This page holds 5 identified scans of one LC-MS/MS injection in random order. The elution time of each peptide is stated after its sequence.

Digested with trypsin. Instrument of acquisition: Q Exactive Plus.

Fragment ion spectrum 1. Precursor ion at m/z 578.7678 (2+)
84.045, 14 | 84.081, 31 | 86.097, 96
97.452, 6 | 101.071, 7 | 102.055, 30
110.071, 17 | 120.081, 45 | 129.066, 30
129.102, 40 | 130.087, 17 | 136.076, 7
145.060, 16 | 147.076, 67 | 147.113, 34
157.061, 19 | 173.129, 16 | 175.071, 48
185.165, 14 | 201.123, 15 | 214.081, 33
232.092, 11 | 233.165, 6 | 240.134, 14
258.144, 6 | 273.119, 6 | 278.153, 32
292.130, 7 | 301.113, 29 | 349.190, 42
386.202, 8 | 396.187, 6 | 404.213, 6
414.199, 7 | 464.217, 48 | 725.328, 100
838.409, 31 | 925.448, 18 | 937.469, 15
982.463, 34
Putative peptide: SSGSLFNN[+0.9840]AMK - high
Labelled peaks:
y1+ 147.113
y2+ 278.153
y3+ 349.190
y4+ 464.217
y6+ 725.328
y7+ 838.409
y8+ 925.448
y9+ 982.463
b2+ 175.071
b3+ 232.092
y1-H2O+ 129.102
y1-NH3+ 130.087
b2-H2O+ 157.061
b3-H2O+ 214.081
b4-H2O+ 301.113
b5-H2O+ 414.199
a2+ 147.076
int(SG) 145.060
int(SL-CO) 173.129
int(SL) 201.123
int(GSL-H2O) 240.134
int(GSL) 258.144
immonium K-NH3 84.081
immonium L/I 86.097
immonium F 120.081
Retention time: 79.0 min

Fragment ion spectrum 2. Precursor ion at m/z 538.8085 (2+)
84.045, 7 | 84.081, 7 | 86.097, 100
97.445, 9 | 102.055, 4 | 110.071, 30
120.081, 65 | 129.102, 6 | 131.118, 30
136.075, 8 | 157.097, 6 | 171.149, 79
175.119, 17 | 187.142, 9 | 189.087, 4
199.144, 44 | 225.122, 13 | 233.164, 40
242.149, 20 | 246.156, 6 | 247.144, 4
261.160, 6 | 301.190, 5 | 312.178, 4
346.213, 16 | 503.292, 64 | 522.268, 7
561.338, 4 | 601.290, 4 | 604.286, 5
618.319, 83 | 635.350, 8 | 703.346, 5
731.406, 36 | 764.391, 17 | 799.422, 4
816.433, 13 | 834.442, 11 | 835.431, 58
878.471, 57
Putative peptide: VVFLN[+0.9840]TQVR - very high
Labelled peaks:
y1+ 175.119
y4+ 503.292
y5+ 618.319
y6+ 731.406
y7+ 878.471
b2+ 199.144
b3+ 346.213
y5-NH3+ 601.290
a2+ 171.149
int(FL-CO) 233.164
int(VF) 247.144
int(FL) 261.160
immonium Q-NH3 84.045
immonium L/I 86.097
immonium F 120.081
Retention time: 83.6 min

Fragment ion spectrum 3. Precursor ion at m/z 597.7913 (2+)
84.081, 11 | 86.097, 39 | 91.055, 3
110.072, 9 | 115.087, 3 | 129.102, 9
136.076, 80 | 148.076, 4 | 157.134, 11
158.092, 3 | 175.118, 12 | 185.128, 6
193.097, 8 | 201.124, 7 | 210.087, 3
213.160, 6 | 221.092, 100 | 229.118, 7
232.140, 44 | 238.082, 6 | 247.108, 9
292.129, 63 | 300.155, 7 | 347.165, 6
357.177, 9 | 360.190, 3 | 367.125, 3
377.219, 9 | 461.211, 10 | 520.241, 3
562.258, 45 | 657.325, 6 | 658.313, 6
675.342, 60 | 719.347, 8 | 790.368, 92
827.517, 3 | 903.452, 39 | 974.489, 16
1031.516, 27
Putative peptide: YGALDLTNN[+0.9840]GR - very high
Labelled peaks:
y1+ 175.118
y2+ 232.140
y3+ 347.165
y4+ 461.211
y5+ 562.258
y6+ 675.342
y7+ 790.368
y8+ 903.452
y9+ 974.489
y10+ 1031.516
b2+ 221.092
b3+ 292.129
b5+ 520.241
y1-NH3+ 158.092
y6-H2O+ 657.325
y6-NH3+ 658.313
a2+ 193.097
int(AL-CO) 157.134
int(AL) 185.128
int(LD-CO) 201.124
int(LD) 229.118
int(ALD) 300.155
int(GALD) 357.177
immonium L/I 86.097
immonium Y 136.076
Retention time: 73.2 min

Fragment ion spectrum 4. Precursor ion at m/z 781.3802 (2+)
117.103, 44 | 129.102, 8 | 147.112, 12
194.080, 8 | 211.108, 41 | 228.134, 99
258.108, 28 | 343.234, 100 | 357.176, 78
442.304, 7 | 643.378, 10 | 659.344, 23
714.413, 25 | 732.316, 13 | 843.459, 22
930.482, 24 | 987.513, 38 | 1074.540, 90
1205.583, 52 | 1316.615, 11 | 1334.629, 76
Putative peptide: VQEMSGSEASNVPVK - very high
Labelled peaks:
y1+ 147.112
y3+ 343.234
y4+ 442.304
y6+ 643.378
y7+ 714.413
y8+ 843.459
y9+ 930.482
y10+ 987.513
y11+ 1074.540
y12+ 1205.583
y13+ 1334.629
b2+ 228.134
b3+ 357.176
y1-H2O+ 129.102
y13-H2O+ 1316.615
b2-NH3+ 211.108
int(QE) 258.108
Retention time: 51.1 min

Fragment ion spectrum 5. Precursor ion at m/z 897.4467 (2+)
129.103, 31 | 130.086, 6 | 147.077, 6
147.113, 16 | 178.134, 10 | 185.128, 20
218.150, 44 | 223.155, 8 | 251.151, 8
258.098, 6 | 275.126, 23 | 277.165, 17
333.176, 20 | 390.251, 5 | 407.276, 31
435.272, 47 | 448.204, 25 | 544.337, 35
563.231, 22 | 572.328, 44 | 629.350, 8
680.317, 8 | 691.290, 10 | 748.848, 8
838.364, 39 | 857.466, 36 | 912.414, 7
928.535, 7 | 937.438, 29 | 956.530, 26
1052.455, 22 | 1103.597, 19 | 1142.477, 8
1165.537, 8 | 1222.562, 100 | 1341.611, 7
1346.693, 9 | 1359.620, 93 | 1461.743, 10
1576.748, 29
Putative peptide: IALHHGLDVFQDDDAK - very high
Labelled peaks:
y1+ 147.113
y2+ 218.150
y3+ 333.176
y4+ 448.204
y5+ 563.231
y6+ 691.290
y7+ 838.364
y8+ 937.438
y9+ 1052.455
y10+ 1165.537
y11+ 1222.562
y12+ 1359.620
y12++ 680.317
y13++ 748.848
b2+ 185.128
b4+ 435.272
b5+ 572.328
b6+ 629.350
b8+ 857.466
b9+ 956.530
b10+ 1103.597
b12+ 1346.693
b14+ 1576.748
y1-H2O+ 129.103
y1-NH3+ 130.086
y12-H2O+ 1341.611
a4+ 407.276
a5+ 544.337
a9+ 928.535
int(LH-CO) 223.155
int(LH) 251.151
int(HH) 275.126
Retention time: 85.8 min